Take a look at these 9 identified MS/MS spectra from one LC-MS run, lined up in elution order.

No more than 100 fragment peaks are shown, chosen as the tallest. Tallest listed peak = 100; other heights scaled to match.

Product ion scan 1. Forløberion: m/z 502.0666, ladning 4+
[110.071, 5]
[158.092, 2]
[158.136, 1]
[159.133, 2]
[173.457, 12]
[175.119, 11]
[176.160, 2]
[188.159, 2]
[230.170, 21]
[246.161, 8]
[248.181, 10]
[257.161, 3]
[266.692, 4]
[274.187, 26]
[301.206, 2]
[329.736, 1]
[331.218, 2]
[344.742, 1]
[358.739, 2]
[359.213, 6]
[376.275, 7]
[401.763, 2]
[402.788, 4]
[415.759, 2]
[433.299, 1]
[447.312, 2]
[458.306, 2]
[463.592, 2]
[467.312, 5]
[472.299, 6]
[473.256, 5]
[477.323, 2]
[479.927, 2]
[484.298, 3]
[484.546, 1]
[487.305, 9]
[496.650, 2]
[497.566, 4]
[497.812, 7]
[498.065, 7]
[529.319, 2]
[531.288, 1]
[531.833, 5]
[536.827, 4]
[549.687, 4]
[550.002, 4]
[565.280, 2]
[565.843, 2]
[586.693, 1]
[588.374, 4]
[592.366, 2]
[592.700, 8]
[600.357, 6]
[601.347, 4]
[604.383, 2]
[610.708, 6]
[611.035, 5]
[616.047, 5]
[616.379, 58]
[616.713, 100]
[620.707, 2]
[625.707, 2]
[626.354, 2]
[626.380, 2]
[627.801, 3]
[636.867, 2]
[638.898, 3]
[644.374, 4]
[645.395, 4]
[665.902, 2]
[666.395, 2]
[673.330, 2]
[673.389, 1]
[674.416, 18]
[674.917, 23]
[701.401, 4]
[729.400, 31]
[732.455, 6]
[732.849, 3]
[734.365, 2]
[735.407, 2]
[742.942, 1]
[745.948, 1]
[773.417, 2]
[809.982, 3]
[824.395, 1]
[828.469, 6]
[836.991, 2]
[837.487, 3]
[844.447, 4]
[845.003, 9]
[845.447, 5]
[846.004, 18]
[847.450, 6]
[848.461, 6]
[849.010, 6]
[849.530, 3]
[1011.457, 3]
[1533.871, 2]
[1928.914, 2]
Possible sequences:
- [TMT6plex]-EK[TMT6plex]NLEEAK[TMT6plex]K[TMT6plex] | 0.90
PTMs: a TMT 6/10/11-plex tag on the N-terminus, a TMT 6/10/11-plex tag on K2, a TMT 6/10/11-plex tag on K8 and a TMT 6/10/11-plex tag on K9; Matched intensity: 17%; Cleavages seen: 8 of 8
Peak labels: y1 = 376.275 | y3++ = 402.788 | y4++ = 467.312 | y5++ = 531.833 | y6++ = 588.374 | y7++ = 645.395 | y8+++ = 549.687 | b1 = 359.213 | b2++ = 358.739 | b3++ = 415.759 | b4++ = 472.299 | b5++ = 536.827 | b6++ = 601.347 | b7++ = 636.867 | y4-H2O++ = 458.306 | a1 = 331.218 | p-H2O++++ = 497.566 | p-NH3++++ = 497.812 | cleaved tag = 230.170 | p-NH3++++ M+1 = 498.065
Likely co-fragmented peptide: [TMT6plex]-EIGAEVR, charge 2, m/z 501.79; its peaks: y1 = 175.119 | y2 = 274.187 | b3 = 529.319 | y5 = 531.288 | b4 = 600.357 | y6 = 644.374 | b5 = 729.400 | b6 = 828.469

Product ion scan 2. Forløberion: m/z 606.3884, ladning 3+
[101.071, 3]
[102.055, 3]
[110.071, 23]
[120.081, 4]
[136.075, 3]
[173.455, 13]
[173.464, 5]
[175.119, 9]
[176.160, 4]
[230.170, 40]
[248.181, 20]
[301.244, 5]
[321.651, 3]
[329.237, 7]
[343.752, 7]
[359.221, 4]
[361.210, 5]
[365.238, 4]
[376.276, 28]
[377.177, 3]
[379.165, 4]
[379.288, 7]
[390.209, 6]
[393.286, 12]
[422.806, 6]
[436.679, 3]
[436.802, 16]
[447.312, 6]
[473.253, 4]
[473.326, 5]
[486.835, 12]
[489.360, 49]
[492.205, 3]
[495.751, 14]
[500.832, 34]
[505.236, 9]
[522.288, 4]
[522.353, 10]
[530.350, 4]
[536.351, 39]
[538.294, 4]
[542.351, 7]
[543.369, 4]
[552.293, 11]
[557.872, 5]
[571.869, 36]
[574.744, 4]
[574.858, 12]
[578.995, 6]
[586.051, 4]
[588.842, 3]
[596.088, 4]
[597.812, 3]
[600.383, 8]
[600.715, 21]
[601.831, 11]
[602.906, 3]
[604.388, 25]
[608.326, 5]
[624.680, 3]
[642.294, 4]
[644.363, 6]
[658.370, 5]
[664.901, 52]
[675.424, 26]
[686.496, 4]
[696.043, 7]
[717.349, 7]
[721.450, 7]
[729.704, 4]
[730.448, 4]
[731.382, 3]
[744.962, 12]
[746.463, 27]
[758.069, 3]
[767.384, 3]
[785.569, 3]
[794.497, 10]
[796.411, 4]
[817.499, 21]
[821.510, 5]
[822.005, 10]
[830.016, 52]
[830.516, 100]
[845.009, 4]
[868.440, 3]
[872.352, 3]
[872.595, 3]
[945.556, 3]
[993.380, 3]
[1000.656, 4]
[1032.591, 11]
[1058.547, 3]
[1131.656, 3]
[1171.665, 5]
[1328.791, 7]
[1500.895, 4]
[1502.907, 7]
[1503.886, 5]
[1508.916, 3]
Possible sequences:
- [TMT6plex]-VK[TMT6plex]VSQAAADLK[TMT6plex] | 0.99
PTMs: a TMT 6/10/11-plex tag on the N-terminus, a TMT 6/10/11-plex tag on K2 and a TMT 6/10/11-plex tag on K11; Matched intensity: 48%; Cleavages seen: 10 of 10
Peak labels: y1 = 376.276 | y2 = 489.360 | y3 = 604.388 | y4 = 675.424 | y5 = 746.463 | y6 = 817.499 | y7 = 945.556 | y8 = 1032.591 | y9 = 1131.656 | y10++ = 744.962 | b1 = 329.237 | b2 = 686.496 | b2++ = 343.752 | b3 = 785.569 | b3++ = 393.286 | b4 = 872.595 | b4++ = 436.802 | b5 = 1000.656 | b5++ = 500.832 | b6++ = 536.351 | b7++ = 571.869 | b9 = 1328.791 | b9++ = 664.901 | b10++ = 721.450 | a1 = 301.244 | p-H2O+++ = 600.383 | p-NH3+++ = 600.715 | Imm-Q = 101.071 | cleaved tag = 230.170

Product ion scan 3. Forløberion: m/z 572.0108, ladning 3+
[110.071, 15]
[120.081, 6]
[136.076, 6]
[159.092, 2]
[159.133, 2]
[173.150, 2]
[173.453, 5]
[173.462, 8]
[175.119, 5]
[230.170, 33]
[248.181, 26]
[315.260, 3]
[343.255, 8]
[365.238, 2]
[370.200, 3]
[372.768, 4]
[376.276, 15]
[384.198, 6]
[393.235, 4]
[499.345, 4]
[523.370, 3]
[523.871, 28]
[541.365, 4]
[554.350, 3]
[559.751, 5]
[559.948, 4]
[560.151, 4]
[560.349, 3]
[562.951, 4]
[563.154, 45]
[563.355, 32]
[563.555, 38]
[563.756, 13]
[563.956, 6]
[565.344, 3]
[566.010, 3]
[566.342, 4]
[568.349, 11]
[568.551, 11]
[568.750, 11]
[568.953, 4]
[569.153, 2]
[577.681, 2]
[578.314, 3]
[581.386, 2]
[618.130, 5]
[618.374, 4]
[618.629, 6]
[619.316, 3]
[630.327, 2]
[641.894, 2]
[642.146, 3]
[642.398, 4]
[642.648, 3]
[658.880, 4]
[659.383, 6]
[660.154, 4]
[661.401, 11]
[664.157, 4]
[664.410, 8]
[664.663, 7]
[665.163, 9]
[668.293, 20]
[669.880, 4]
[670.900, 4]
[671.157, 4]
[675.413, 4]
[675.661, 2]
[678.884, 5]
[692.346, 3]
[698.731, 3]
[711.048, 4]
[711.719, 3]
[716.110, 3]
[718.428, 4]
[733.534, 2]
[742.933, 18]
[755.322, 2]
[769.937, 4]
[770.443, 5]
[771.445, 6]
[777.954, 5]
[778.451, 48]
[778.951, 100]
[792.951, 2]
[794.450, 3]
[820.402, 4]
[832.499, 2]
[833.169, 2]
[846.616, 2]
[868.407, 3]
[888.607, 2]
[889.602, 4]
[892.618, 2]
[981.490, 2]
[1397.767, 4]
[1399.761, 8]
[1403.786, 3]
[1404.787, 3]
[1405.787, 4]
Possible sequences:
- [TMT6plex]-YC[Carbamidomethyl]DSLLK[TMT6plex]K[TMT6plex] | 0.90
PTMs: a TMT 6/10/11-plex tag on the N-terminus, carbamidomethylation on C2, a TMT 6/10/11-plex tag on K7 and a TMT 6/10/11-plex tag on K8; Matched intensity: 18%; Cleavages seen: 7 of 7
Peak labels: y1 = 376.276 | y2 = 733.534 | y3 = 846.616 | y5++ = 523.871 | y6++ = 581.386 | y7++ = 661.401 | b1 = 393.235 | b3 = 668.293 | b4 = 755.322 | b5 = 868.407 | b6 = 981.490 | b7++ = 669.880 | a1 = 365.238 | p-H2O+++ = 566.010 | p-NH3+++ = 566.342 | Imm-Y = 136.076 | cleaved tag = 230.170

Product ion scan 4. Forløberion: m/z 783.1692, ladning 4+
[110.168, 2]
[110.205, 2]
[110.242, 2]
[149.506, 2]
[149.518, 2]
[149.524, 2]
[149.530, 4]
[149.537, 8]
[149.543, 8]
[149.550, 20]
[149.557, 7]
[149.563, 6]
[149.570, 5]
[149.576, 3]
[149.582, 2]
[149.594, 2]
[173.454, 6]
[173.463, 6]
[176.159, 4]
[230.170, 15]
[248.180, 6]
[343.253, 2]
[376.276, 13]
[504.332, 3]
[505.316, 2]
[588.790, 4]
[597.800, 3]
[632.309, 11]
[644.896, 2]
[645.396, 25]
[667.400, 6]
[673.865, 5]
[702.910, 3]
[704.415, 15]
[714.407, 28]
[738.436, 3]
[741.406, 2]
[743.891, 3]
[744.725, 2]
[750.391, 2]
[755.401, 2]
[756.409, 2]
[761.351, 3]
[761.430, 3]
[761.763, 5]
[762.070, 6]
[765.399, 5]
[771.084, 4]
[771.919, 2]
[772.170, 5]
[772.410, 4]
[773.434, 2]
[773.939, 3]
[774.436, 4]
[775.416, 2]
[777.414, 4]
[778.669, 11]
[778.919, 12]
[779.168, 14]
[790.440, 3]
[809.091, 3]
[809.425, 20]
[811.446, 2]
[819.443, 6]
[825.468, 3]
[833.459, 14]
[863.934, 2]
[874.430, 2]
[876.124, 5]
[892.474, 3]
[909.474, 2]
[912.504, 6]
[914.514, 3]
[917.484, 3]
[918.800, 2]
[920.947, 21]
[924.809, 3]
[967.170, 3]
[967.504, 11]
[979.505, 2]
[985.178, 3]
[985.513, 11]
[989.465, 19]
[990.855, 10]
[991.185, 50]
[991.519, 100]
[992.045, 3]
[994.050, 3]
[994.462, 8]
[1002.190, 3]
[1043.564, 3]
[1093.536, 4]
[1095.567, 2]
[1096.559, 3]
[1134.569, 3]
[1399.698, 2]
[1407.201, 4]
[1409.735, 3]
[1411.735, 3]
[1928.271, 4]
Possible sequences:
- [TMT6plex]-GTEDELDK[TMT6plex]YSEDLK[TMT6plex]DAQEK[TMT6plex] | 0.99
PTMs: a TMT 6/10/11-plex tag on the N-terminus, a TMT 6/10/11-plex tag on K8, a TMT 6/10/11-plex tag on K14 and a TMT 6/10/11-plex tag on K19; Matched intensity: 36%; Cleavages seen: 12 of 18
Peak labels: y1 = 376.276 | y2 = 505.316 | y4 = 704.415 | y5 = 819.443 | y7++ = 645.396 | y8++ = 702.910 | y11++ = 892.474 | y12+++ = 714.407 | y14+++ = 790.440 | y15+++ = 833.459 | b4 = 632.309 | b5 = 761.351 | b6 = 874.430 | b7 = 989.465 | b8++ = 673.865 | b9++ = 755.401 | b12++ = 920.947 | b14+++ = 771.084 | b15+++ = 809.425 | b18+++ = 918.800 | p-H2O++++ = 778.669 | p-NH3++++ = 778.919 | cleaved tag = 230.170 | p-NH3++++ M+1 = 779.168

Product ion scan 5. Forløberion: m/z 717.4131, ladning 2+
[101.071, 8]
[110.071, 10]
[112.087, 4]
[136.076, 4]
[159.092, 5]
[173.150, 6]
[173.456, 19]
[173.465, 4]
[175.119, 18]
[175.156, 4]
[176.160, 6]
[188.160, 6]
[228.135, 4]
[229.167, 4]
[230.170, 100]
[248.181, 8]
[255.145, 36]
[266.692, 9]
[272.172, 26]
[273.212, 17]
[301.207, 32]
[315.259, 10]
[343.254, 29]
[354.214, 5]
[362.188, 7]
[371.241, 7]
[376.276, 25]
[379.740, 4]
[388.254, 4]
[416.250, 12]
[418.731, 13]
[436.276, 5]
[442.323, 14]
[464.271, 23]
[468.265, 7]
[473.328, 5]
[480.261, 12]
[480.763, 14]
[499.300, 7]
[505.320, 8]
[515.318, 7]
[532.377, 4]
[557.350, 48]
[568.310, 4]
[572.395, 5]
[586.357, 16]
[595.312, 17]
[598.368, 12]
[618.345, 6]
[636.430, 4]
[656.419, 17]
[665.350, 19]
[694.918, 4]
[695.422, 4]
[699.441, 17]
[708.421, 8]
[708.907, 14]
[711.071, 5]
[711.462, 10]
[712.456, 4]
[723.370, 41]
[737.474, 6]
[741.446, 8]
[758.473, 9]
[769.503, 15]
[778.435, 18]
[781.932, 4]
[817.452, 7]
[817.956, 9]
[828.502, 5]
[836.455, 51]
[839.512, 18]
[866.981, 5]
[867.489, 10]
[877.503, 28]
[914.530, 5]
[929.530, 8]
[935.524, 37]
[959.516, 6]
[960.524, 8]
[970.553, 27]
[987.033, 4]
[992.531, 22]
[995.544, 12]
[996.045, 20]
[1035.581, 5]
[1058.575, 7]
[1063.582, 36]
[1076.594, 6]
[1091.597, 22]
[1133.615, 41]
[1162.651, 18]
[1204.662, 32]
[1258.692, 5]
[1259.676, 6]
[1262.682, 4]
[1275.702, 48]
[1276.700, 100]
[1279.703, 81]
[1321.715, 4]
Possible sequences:
- [TMT6plex]-AYMQLVQVPR | 0.99
PTMs: a TMT 6/10/11-plex tag on the N-terminus; Matched intensity: 38%; Cleavages seen: 9 of 9
Peak labels: y1 = 175.119 | y2 = 272.172 | y3 = 371.241 | y4 = 499.300 | y5 = 598.368 | y7 = 839.512 | y8 = 970.553 | y9 = 1133.615 | b1 = 301.207 | b2 = 464.271 | b3 = 595.312 | b4 = 723.370 | b5 = 836.455 | b6 = 935.524 | b7 = 1063.582 | b8 = 1162.651 | y2-NH3 = 255.145 | y3-NH3 = 354.214 | a1 = 273.212 | a2 = 436.276 | a7 = 1035.581 | Imm-Q = 101.071 | Imm-R-NH3 = 112.087 | Imm-Y = 136.076 | cleaved tag = 230.170

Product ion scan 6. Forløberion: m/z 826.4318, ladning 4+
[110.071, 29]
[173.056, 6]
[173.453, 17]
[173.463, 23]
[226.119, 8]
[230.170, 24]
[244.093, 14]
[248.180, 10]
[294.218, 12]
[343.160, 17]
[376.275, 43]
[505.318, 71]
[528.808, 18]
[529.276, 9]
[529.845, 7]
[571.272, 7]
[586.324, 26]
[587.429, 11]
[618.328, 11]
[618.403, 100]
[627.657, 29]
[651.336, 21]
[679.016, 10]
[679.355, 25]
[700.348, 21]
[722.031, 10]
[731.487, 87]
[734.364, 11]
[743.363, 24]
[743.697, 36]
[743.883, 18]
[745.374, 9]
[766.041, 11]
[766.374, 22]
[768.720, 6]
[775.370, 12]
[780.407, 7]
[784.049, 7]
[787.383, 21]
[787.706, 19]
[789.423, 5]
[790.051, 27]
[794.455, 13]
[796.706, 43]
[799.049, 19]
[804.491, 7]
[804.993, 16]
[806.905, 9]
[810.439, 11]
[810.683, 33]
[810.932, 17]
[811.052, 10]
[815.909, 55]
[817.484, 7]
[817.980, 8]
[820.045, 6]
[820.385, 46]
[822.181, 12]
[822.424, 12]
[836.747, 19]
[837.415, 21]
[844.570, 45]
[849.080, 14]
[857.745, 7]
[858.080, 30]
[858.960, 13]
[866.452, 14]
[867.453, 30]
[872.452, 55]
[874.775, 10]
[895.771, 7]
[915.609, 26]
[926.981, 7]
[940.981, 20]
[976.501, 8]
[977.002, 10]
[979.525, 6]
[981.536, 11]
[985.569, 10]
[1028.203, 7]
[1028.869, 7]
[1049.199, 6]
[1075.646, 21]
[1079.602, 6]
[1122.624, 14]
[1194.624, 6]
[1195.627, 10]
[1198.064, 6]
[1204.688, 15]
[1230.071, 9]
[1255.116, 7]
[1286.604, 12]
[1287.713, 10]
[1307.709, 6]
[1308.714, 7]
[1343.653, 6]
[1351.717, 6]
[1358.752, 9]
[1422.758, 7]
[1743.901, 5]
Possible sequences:
- [TMT6plex]-K[TMT6plex]PEQDDWESGLHAM[Oxidation]EC[Carbamidomethyl]ALLLEK[TMT6plex] | 0.99
PTMs: a TMT 6/10/11-plex tag on the N-terminus, a TMT 6/10/11-plex tag on K1, oxidation on M14, carbamidomethylation on C16 and a TMT 6/10/11-plex tag on K22; Matched intensity: 61%; Cleavages seen: 17 of 21
Peak labels: y1 = 376.275 | y2 = 505.318 | y3 = 618.403 | y4 = 731.487 | y5 = 844.570 | y6 = 915.609 | y7 = 1075.646 | y8 = 1204.688 | y9 = 1351.717 | y10 = 1422.758 | y11++ = 780.407 | b1 = 587.429 | b1++ = 294.218 | b5++ = 528.808 | b6++ = 586.324 | b7++ = 679.355 | b8++ = 743.883 | b10++ = 815.909 | b11 = 1743.901 | b11++ = 872.452 | b12++ = 940.981 | b12+++ = 627.657 | b13++ = 976.501 | b13+++ = 651.336 | b14+++ = 700.348 | b15+++ = 743.363 | b16+++ = 796.706 | b17++ = 1230.071 | b17+++ = 820.385 | b18++ = 1286.604 | b18+++ = 858.080 | b19+++ = 895.771 | y9-CH4SO = 1287.713 | y10-CH4SO = 1358.752 | b10-H2O++ = 806.905 | p-NH3++++ = 822.181 | internal QD = 244.093 | Imm-H = 110.071 | cleaved tag = 230.170 | b15+++ M+1 = 743.697 | b13++ M+1 = 977.002

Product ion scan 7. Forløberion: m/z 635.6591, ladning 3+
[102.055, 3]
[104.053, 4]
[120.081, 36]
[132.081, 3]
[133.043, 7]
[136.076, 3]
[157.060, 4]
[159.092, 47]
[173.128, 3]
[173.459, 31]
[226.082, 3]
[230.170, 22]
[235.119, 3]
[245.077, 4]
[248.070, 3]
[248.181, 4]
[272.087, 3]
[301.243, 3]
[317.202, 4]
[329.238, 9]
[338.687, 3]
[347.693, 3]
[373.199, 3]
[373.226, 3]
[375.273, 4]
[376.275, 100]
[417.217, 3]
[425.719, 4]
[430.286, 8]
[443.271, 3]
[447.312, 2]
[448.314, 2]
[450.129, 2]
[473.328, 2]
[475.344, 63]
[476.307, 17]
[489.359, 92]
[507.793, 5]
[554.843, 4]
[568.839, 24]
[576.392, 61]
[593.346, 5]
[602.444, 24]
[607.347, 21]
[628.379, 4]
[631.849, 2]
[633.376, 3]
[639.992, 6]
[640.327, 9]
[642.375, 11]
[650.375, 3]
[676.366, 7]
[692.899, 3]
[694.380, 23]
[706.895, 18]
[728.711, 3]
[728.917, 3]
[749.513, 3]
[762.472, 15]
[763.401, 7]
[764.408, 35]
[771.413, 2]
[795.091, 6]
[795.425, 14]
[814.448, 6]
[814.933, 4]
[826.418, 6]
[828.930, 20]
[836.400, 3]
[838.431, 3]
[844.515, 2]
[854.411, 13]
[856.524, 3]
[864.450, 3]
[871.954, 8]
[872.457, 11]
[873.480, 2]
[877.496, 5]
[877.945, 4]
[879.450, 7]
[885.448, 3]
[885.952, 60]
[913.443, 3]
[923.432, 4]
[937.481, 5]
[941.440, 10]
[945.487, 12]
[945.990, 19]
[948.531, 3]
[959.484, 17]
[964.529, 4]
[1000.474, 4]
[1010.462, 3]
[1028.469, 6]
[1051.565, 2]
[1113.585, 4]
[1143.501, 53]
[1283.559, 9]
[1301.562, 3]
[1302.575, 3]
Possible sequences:
- [TMT6plex]-VFMSC[Carbamidomethyl]SSDWTVK[TMT6plex] | 0.99
PTMs: a TMT 6/10/11-plex tag on the N-terminus, carbamidomethylation on C5 and a TMT 6/10/11-plex tag on K12; Matched intensity: 48%; Cleavages seen: 11 of 11
Peak labels: y1 = 376.275 | y2 = 475.344 | y3 = 576.392 | y4 = 762.472 | y5 = 877.496 | y6 = 964.529 | y7 = 1051.565 | b1 = 329.238 | b2 = 476.307 | b3 = 607.347 | b4 = 694.380 | b5 = 854.411 | b6 = 941.440 | b7 = 1028.469 | b8 = 1143.501 | y4-NH3++ = 373.226 | b4-H2O = 676.366 | b5-H2O = 836.400 | b6-H2O = 923.432 | b7-H2O = 1010.462 | a1 = 301.243 | a2 = 448.314 | a5 = 826.418 | a6 = 913.443 | a7 = 1000.474 | internal SC[Carbamidomethyl] = 248.070 | internal C[Carbamidomethyl]SSD = 450.129 | Imm-M = 104.053 | Imm-F = 120.081 | Imm-C(cam) = 133.043 | Imm-W = 159.092 | cleaved tag = 230.170

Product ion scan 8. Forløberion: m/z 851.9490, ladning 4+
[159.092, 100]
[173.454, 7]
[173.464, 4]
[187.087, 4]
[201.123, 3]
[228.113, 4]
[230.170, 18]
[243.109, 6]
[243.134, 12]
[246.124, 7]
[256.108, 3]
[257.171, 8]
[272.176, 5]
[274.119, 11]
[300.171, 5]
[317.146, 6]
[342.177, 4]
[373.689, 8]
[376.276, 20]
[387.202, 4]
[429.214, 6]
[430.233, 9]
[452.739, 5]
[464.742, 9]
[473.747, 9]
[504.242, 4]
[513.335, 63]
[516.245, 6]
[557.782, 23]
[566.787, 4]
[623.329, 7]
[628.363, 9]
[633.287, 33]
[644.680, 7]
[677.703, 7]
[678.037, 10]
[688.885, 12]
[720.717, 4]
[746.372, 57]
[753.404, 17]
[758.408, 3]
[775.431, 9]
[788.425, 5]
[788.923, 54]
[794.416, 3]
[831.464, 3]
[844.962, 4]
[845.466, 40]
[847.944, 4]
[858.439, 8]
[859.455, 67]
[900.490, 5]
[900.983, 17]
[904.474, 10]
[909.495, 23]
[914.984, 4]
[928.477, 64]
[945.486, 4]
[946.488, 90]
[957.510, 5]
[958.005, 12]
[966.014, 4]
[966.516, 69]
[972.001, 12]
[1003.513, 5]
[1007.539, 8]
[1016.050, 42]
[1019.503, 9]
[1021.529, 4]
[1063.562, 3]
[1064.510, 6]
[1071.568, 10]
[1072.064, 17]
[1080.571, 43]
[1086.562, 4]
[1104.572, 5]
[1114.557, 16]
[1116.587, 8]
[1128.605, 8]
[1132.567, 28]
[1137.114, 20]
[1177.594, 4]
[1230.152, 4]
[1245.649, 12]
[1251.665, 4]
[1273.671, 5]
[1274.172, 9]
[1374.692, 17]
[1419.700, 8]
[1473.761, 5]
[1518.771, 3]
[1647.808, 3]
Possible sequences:
- [TMT6plex]-C[Carbamidomethyl]NELLSWLEVNQLAEK[TMT6plex]DEFDHK[TMT6plex] | 0.99
PTMs: a TMT 6/10/11-plex tag on the N-terminus, carbamidomethylation on C1, a TMT 6/10/11-plex tag on K16 and a TMT 6/10/11-plex tag on K22; Matched intensity: 86%; Cleavages seen: 20 of 21
Peak labels: y1 = 376.276 | y2 = 513.335 | y2++ = 257.171 | y3 = 628.363 | y4 = 775.431 | y5 = 904.474 | y5++ = 452.739 | y6 = 1019.503 | y7++ = 688.885 | y8++ = 753.404 | y9++ = 788.923 | y10++ = 845.466 | y11++ = 909.495 | y12++ = 966.516 | y12+++ = 644.680 | y13++ = 1016.050 | y13+++ = 677.703 | y14++ = 1080.571 | y14+++ = 720.717 | y15++ = 1137.114 | y15+++ = 758.408 | y16++ = 1230.152 | y17++ = 1273.671 | b2 = 504.242 | b3 = 633.287 | b4 = 746.372 | b5 = 859.455 | b6 = 946.488 | b7 = 1132.567 | b8 = 1245.649 | b9 = 1374.692 | b10 = 1473.761 | y11-H2O++ = 900.490 | y11-NH3++ = 900.983 | y12-H2O++ = 957.510 | y12-NH3++ = 958.005 | y13-NH3++ = 1007.539 | y14-H2O++ = 1071.568 | y14-NH3++ = 1072.064 | y15-NH3++ = 1128.605 | b6-H2O = 928.477 | b7-H2O = 1114.557 | a5 = 831.464 | a7 = 1104.572 | internal LS = 201.123 | internal NQ = 243.109 | internal EL = 243.134 | internal SW-CO = 246.124 | internal SW-H2O = 256.108 | internal WL-CO = 272.176 | internal SW = 274.119 | internal WL = 300.171 | internal VNQ = 342.177 | internal LSW = 387.202 | internal WLE = 429.214 | internal SWLE = 516.245 | Imm-W = 159.092 | cleaved tag = 230.170 | y13+++ M+1 = 678.037 | y17++ M+1 = 1274.172

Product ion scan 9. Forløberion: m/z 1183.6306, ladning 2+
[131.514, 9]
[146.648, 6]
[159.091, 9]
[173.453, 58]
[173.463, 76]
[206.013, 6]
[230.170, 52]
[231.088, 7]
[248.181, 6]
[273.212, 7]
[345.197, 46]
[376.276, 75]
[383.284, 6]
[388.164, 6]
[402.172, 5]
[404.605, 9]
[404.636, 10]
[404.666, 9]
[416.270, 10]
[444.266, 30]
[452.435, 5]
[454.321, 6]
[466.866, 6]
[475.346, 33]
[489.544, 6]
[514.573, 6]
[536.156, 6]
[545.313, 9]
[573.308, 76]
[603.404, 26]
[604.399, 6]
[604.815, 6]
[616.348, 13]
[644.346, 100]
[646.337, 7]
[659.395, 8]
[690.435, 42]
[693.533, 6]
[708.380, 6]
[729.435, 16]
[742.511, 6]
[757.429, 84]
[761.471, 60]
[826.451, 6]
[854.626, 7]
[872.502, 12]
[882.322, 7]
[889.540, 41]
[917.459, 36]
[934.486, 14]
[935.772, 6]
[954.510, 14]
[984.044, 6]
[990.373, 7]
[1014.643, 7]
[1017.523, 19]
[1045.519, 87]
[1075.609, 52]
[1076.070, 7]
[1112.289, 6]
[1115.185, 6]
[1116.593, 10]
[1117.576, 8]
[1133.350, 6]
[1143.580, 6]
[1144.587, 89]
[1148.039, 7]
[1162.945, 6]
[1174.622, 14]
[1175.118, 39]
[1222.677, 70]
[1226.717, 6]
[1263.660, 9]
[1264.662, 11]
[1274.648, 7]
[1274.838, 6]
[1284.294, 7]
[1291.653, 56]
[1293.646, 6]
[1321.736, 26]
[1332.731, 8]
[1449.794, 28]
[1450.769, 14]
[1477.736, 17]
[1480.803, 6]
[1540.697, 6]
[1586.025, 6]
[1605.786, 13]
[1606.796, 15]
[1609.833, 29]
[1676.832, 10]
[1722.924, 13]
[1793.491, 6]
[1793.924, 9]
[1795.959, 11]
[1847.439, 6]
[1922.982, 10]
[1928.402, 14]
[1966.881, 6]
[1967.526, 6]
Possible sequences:
- [TMT6plex]-DVEALC[Carbamidomethyl]QVFWQASQVK[TMT6plex] | 0.99
PTMs: a TMT 6/10/11-plex tag on the N-terminus, carbamidomethylation on C6 and a TMT 6/10/11-plex tag on K16; Matched intensity: 69%; Cleavages seen: 15 of 15
Peak labels: y1 = 376.276 | y2 = 475.346 | y3 = 603.404 | y4 = 690.435 | y5 = 761.471 | y7 = 1075.609 | y8 = 1222.677 | y9 = 1321.736 | y10 = 1449.794 | y11 = 1609.833 | y12 = 1722.924 | b1 = 345.197 | b2 = 444.266 | b3 = 573.308 | b4 = 644.346 | b5 = 757.429 | b6 = 917.459 | b7 = 1045.519 | b8 = 1144.587 | b9 = 1291.653 | b10 = 1477.736 | b11 = 1605.786 | b12 = 1676.832 | y6-NH3 = 872.502 | a2 = 416.270 | a3 = 545.313 | a4 = 616.348 | a5 = 729.435 | a7 = 1017.523 | a8 = 1116.593 | a9 = 1263.660 | p-H2O++ = 1174.622 | p-NH3++ = 1175.118 | internal C[Carbamidomethyl]QV = 388.164 | Imm-W = 159.091 | cleaved tag = 230.170 | a9 M+1 = 1264.662 | b11 M+1 = 1606.796

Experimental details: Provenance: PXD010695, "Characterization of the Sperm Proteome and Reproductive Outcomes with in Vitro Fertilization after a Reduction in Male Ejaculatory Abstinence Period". The sample originates from Homo sapiens. The study asks why semen from a short ejaculatory abstinence gives better sperm quality and IVF outcomes. Normal men gave a semen sample after 3–7 days of abstinence and a second one after 1–3 hours, and sperm proteomes and protein lysine modifications were compared between the two abstinence periods. Enzyme: trypsin. Spectra were recorded on Orbitrap Fusion using HCD fragmentation.